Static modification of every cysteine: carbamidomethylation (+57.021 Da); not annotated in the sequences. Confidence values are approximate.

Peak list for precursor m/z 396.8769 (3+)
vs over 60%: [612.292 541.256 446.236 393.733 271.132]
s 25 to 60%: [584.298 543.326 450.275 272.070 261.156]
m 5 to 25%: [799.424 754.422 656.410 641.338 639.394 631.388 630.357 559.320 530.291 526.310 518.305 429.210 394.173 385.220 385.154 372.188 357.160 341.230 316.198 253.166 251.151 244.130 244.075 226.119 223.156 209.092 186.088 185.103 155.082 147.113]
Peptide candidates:
- ECIRALGQNK, near certain
Explained intensity: 68%; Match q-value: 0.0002
Peak identities:
  147.113 y1
  261.156 y2
  446.236 y4
  559.320 y5
  630.357 y6
  393.733 y7²⁺
  450.275 y8²⁺
  530.291 y9²⁺
  244.130 y2-NH3
  372.188 y3-NH3
  429.210 y4-NH3
  385.220 y7-NH3²⁺
  272.070 b2-H2O
  385.154 b3-H2O
  541.256 b4-H2O
  271.132 b4-H2O²⁺
  612.292 b5-H2O
  186.088 internal GQ
  341.230 internal IRA

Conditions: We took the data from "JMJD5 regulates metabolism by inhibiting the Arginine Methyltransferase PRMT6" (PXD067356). The study's record names Homo sapiens and Mus musculus. Conditions of this sample: genotype: JMJD5 wild type. The proteins underwent trypsin digestion. Instrument: Orbitrap Fusion Lumos; fragmentation: HCD.